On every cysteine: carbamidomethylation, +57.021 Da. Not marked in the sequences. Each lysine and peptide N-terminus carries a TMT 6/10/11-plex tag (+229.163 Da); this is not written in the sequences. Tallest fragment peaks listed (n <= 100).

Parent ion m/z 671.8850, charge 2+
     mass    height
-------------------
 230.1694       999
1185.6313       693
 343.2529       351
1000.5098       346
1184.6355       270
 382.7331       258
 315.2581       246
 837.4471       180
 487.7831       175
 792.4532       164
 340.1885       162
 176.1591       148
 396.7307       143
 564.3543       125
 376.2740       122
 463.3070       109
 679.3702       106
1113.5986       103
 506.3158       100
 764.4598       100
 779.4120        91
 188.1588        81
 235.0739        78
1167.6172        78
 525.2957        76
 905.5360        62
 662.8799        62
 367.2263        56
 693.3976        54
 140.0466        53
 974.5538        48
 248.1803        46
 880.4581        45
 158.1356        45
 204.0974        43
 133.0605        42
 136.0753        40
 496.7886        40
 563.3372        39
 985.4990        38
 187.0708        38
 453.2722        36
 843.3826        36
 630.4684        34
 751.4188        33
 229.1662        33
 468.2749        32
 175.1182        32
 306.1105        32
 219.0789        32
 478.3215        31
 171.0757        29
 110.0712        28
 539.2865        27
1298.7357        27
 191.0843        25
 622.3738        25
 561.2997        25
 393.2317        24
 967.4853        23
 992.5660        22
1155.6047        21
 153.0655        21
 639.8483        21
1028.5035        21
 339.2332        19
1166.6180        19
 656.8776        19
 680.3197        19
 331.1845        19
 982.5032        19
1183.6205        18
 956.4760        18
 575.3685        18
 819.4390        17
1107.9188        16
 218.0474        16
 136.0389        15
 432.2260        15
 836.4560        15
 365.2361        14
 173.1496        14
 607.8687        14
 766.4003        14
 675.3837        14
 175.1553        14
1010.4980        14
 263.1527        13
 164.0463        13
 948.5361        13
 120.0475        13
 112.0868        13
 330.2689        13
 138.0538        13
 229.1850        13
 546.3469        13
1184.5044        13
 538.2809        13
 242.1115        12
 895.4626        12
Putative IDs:
  IYGSETSK (high)
PTMs: only the fixed ones
Molecular formula: C54[13C]8H101N11[15N]2O19
Mass error: +0.6 ppm
Share of listed intensity explained: 42%
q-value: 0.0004
Taxon: Nematostella vectensis
Order not shown by the fragments: none
Assignments:
230.1694: whole tag
343.2529: b1
1000.5098: y7
315.2581: a1
837.4471: y6
564.3543: y3
376.2740: y1
463.3070: y2
506.3158: b2
779.4120: b5
662.8799: precursor-H2O++
693.3976: y4
880.4581: b6
136.0753: imm. Y
563.3372: b3
751.4188: a5
478.3215: a2
967.4853: b7
982.5032: y7-H2O
819.4390: y6-H2O
675.3837: y4-H2O
546.3469: y3-H2O

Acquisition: Origin (species): Nematostella vectensis. Experimental condition: material: decellularized mesoglea (extracellular matrix). Digest: trypsin. Mass spectrometer used: Q Exactive.